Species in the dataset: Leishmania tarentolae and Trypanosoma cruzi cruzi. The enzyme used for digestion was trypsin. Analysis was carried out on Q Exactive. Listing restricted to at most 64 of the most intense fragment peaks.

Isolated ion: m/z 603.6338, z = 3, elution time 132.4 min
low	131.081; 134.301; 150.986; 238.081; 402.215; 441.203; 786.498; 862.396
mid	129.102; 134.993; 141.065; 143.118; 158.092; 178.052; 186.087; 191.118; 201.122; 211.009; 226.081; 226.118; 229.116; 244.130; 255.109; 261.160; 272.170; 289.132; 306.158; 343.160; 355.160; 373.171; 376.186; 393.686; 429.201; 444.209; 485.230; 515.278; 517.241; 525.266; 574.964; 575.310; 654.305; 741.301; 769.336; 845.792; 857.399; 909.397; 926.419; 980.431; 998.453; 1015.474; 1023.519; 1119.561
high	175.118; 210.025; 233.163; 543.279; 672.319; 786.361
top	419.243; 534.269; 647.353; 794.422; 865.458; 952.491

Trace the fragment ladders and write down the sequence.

Charge 3+ and m/z 603.6338 put the neutral mass of the precursor at 1807.880 Da.

In the y series, reading runs from the C-terminus and begins at water plus a proton (19.018):
y1 175.118: +156.100 = R
y2 306.158: +131.040 = M
y3 419.243: +113.085 = L/I
y4 534.269: +115.026 = D
y5 647.353: +113.084 = L/I
y6 794.422: +147.069 = F
y7 865.458: +71.036 = A
y8 952.491: +87.033 = S
y9 1023.519: +71.028 = A
Between the last y ion and the whole peptide (MH+): 785.37 = an unassigned stretch

In the b series, reading runs from the N-terminus and begins at a proton (1.007):
b2 244.130: +243.123 = a gap that could be D + K, or R + S
b3 373.171: +129.041 = E
b4 444.209: +71.038 = A
b5 543.279: +99.070 = V
b6 672.319: +129.040 = E
b7 786.361: +114.042 = N
b8 857.399: +71.038 = A
b10 1015.474: +158.075 = a gap that could be A + S, or G + T

Result: [243.123]EAVENASAFLDLMR, incomplete where a mass is shown. Read L as L or I.

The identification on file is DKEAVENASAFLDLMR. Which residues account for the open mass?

- DK: calculated 243.122, observed 243.123
Peptide mass: 1807.877 Da (calculated).

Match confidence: almost certain
Ion assignments: y6 at 794.422, y5 at 647.353, y4 at 534.269, y7 at 865.458, y3 at 419.243, y8 at 952.491, y1 at 175.118, b5 at 543.279, b7 at 786.361, b6 at 672.319, FL-CO internal at 233.163, b10 at 1015.474, b4 at 444.209, b9-H2O at 926.419, y2-NH3 at 289.132, y1-NH3 at 158.092, b8 at 857.399, b3 at 373.171, b8^2 at 429.201, VE-CO internal at 201.122, y2 at 306.158, VE internal at 229.116, y9 at 1023.519, b2 at 244.130, b2-H2O at 226.118, b3-H2O at 355.160, b7-NH3 at 769.336, b7^2 at 393.686, FL internal at 261.160, FLD internal at 376.186, b6-H2O at 654.305, a5 at 515.278, y10-H2O at 1119.561, VEN internal at 343.160, b5-H2O at 525.266, y4-NH3 at 517.241, NA internal at 186.087, y3-NH3 at 402.215